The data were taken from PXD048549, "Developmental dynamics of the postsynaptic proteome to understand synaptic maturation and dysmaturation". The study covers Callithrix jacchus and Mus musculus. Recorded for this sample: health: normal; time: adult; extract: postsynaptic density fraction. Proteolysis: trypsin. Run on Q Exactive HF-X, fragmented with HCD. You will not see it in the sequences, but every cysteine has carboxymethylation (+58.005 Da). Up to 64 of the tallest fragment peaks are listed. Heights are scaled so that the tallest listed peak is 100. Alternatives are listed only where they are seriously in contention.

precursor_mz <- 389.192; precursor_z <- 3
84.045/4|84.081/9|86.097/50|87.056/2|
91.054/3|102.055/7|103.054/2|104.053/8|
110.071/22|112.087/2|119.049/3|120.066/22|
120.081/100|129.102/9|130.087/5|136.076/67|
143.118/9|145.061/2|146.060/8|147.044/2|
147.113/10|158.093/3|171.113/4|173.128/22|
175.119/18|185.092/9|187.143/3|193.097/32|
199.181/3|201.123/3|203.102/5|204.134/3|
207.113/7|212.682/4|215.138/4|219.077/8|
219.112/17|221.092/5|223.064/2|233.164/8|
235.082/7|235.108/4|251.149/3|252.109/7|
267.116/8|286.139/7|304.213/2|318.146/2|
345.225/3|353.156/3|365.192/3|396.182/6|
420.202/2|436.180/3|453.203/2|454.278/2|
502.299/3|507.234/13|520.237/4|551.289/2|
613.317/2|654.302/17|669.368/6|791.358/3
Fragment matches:
175.119 y1 +R
420.202 y3 +NM
507.234 y4 +S
654.302 y5 +F
791.358 y6 +H
396.182 y6^2+
453.203 y7^2+ +N
158.093 y1-17
233.164 a2
207.113 FS-28 internal
235.108 FS internal
252.109 NH internal
365.192 LNH internal
86.097 L/I immonium
87.056 N immonium
104.053 M immonium
110.071 H immonium
112.087 R-17 immonium
120.081 F immonium
What it could be:
  FLNHFSNMR 99%
Molecular formula: C52H76N16O13S
Theoretical neutral mass: 1164.5498 Da
Backbone bonds with an ion: 6 of 8
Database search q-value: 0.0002
Species: Callithrix jacchus
Measured neutral mass: 1164.554 Da
Order not fixed by the main ion series: F1-L2, N7-M8